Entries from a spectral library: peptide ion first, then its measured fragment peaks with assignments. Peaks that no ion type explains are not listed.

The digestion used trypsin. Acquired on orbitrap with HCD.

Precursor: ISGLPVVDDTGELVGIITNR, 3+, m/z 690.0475
- mass = 169.134 | intensity = 7 | id = internal-PV-CO
- mass = 175.119 | intensity = 4 | id = y1
- mass = 197.129 | intensity = 7 | id = internal-PV
- mass = 201.124 | intensity = 5 | id = b2
- mass = 240.135 | intensity = 9 | id = b3-H2O
- mass = 258.146 | intensity = 9 | id = b3
- mass = 289.162 | intensity = 5 | id = y2
- mass = 343.235 | intensity = 13 | id = a4
- mass = 371.228 | intensity = 8 | id = b4
- mass = 373.184 | intensity = 5 | id = y3-NH3
- mass = 390.207 | intensity = 15 | id = y3
- mass = 411.226 | intensity = 6 | id = internal-PVVD
- mass = 503.294 | intensity = 33 | id = y4
- mass = 526.249 | intensity = 5 | id = internal-PVVDD
- mass = 567.352 | intensity = 4 | id = b6
- mass = 616.372 | intensity = 15 | id = y5
- mass = 666.429 | intensity = 6 | id = b7
- mass = 673.399 | intensity = 100 | id = y6
- mass = 772.466 | intensity = 30 | id = y7
- mass = 885.558 | intensity = 5 | id = y8
- mass = 1183.582 | intensity = 19 | id = b12
- mass = 1296.667 | intensity = 5 | id = b13
How sure: confident

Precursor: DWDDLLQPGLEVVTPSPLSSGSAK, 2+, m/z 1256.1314
- mass = 147.114 | intensity = 2 | id = y1
- mass = 159.091 | intensity = 4 | id = Imm-W
- mass = 229.118 | intensity = 2 | id = internal-DL
- mass = 242.149 | intensity = 2 | id = internal-LQ
- mass = 274.119 | intensity = 4 | id = a2
- mass = 302.113 | intensity = 8 | id = b2
- mass = 344.146 | intensity = 5 | id = internal-DDL
- mass = 417.139 | intensity = 8 | id = b3
- mass = 449.233 | intensity = 2 | id = y5
- mass = 457.227 | intensity = 6 | id = internal-DDLL
- mass = 496.278 | intensity = 4 | id = internal-PGLEV
- mass = 514.157 | intensity = 2 | id = b4-H2O
- mass = 530.223 | intensity = 2 | id = internal-WDDL
- mass = 532.168 | intensity = 18 | id = b4
- mass = 536.266 | intensity = 3 | id = y6
- mass = 595.340 | intensity = 5 | id = internal-PGLEVV
- mass = 617.258 | intensity = 10 | id = a5
- mass = 627.239 | intensity = 3 | id = b5-H2O
- mass = 645.250 | intensity = 26 | id = b5
- mass = 740.330 | intensity = 5 | id = b6-H2O
- mass = 746.404 | intensity = 6 | id = y8
- mass = 758.333 | intensity = 20 | id = b6
- mass = 813.445 | intensity = 6 | id = y17++
- mass = 869.374 | intensity = 2 | id = b7-NH3
- mass = 886.400 | intensity = 10 | id = b7
- mass = 930.487 | intensity = 32 | id = y10
- mass = 1031.535 | intensity = 30 | id = y11
- mass = 1130.596 | intensity = 14 | id = y12
- mass = 1153.556 | intensity = 2 | id = b10
- mass = 1229.675 | intensity = 9 | id = y13
- mass = 1247.602 | intensity = 2 | id = p-NH3++
- mass = 1358.722 | intensity = 10 | id = y14
- mass = 1471.784 | intensity = 2 | id = y15
- mass = 1528.819 | intensity = 4 | id = y16
- mass = 1607.857 | intensity = 4 | id = y17-H2O
- mass = 1625.877 | intensity = 100 | id = y17
- mass = 1736.909 | intensity = 7 | id = y18-NH3
- mass = 1753.921 | intensity = 5 | id = y18
- mass = 1866.993 | intensity = 3 | id = y19
How sure: confident